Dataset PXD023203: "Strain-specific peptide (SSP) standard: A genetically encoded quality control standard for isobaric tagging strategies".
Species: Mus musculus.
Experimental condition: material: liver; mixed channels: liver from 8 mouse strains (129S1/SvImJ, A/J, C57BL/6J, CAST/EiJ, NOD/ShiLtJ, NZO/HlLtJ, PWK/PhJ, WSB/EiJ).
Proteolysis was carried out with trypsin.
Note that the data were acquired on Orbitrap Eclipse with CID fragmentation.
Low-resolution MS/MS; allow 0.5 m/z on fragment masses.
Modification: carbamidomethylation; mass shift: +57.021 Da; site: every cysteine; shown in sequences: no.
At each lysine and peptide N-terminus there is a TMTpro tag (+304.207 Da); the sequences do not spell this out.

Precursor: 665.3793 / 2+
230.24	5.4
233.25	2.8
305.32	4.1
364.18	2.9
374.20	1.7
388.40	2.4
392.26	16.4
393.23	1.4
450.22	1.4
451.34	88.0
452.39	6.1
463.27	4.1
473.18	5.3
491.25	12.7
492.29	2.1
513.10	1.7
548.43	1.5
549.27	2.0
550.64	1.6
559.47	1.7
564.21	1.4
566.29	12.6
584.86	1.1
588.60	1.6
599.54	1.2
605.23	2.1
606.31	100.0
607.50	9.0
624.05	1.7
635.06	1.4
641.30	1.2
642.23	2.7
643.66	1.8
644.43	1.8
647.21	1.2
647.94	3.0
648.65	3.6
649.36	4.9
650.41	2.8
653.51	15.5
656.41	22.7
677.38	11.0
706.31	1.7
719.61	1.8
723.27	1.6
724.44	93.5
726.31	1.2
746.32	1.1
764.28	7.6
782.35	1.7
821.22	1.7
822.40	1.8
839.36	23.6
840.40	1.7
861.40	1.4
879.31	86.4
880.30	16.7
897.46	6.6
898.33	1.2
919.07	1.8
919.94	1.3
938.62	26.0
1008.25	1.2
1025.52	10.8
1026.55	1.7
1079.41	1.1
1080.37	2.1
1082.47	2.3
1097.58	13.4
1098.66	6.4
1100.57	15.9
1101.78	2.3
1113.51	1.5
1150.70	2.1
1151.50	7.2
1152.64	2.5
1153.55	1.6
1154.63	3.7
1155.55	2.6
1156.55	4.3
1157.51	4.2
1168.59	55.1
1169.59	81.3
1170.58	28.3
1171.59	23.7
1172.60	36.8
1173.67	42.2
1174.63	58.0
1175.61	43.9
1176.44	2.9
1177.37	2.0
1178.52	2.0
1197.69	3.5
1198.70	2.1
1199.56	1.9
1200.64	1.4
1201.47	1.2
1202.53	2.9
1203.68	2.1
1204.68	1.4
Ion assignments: 364.18 is a1 | 392.26 is b1 | 393.23 is b1 iso1 | 451.34 is y1 | 452.39 is y1 iso1 | 463.27 is a2 | 473.18 is b2-H2O | 491.25 is b2 | 492.29 is b2 iso1 | 566.29 is y2 | 606.31 is b3 | 607.50 is b3 iso1 | 649.36 is a4 | 653.51 is y3 | 656.41 is parent-H2O 2+ | 677.38 is b4 | 724.44 is y4 | 764.28 is b5 | 839.36 is y5 | 840.40 is y5 iso1 | 879.31 is b6 | 880.30 is b6 iso1 | 938.62 is y6
Top candidate: SVDASDK
How sure: secure
Calculated monoisotopic mass: 1328.7433 Da
Precursor mass error: +0.6 ppm
Share of listed intensity explained: 50%
Backbone bonds with an ion: 6 of 6
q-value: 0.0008
Protein match: Glycine N-methyltransferase (Gnmt, Q9QXF8)
Location: 84-90
Species: Mus musculus
Observed mass: 1328.744 Da
Stretches of unproven order: none